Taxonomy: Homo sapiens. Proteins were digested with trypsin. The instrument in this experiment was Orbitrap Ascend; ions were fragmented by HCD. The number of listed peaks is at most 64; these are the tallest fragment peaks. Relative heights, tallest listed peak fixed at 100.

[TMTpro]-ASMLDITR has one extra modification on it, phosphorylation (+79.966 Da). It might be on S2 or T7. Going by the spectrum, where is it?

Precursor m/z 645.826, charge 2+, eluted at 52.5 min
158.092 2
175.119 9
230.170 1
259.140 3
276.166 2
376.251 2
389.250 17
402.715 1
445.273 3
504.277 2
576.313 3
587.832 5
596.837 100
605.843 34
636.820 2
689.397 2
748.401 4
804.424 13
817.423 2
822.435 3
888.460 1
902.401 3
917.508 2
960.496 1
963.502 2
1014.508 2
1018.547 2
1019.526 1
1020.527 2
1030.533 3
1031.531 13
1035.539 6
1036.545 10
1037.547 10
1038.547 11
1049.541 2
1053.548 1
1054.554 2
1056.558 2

S2 bears the modification, and the peptide is [TMTpro]-AS[Phospho]MLDITR. With the modification on S2 there is a fit to y3 at 389.250, y6 at 748.401 and b5 at 902.401; with it on T7 there is not.

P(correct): 99%
Marked peaks: 596.837: p-H3PO4++, 389.250: y3, 804.424: b5-H3PO4, 175.119: y1, 748.401: y6, 259.140: y2-NH3, 445.273: b2-H3PO4, 902.401: b5, 576.313: b3-H3PO4, 504.277: y4, 917.508: b6-H3PO4, 376.251: b1, 276.166: y2, 817.423: y7-H3PO4, 158.092: y1-NH3, 689.397: b4-H3PO4, 636.820: p-H2O++, 1018.547: b7-H3PO4